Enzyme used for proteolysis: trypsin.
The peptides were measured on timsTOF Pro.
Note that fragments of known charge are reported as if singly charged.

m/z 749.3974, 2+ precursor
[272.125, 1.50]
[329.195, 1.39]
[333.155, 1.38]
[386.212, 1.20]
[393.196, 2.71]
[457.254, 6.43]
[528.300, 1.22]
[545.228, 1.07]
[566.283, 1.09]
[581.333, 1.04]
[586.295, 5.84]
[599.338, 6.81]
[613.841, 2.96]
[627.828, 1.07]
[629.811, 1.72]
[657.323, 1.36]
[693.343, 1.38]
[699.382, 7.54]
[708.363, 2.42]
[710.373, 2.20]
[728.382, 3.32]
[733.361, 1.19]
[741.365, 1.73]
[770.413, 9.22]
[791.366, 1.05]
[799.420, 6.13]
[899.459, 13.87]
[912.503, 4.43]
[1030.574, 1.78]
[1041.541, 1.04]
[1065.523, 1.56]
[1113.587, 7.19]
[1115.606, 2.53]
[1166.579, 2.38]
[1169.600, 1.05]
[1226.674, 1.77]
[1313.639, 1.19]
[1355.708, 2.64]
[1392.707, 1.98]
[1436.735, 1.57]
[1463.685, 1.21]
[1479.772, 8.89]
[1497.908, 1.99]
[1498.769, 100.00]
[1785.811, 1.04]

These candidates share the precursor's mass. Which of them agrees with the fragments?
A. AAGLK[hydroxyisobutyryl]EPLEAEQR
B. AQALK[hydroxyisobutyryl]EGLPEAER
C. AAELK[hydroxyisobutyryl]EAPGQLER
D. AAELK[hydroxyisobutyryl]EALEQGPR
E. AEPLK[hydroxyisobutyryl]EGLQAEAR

Choice D (AAELK[hydroxyisobutyryl]EALEQGPR).

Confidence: very likely, 90%
Interpreted peaks: b3 272.125 | y3 329.195 | y4 457.254 | internal AELK[hydroxyisobutyryl] 528.300 | b5-H2O 581.333 | y5 586.295 | b5 599.338 | y10^2 613.841 | y6 699.382 | b6-H2O 710.373 | b6 728.382 | y7 770.413 | b7 799.420 | y8 899.459 | b8 912.503 | b9 1041.541 | y9 1113.587 | b10 1169.600 | y10 1226.674 | y11 1355.708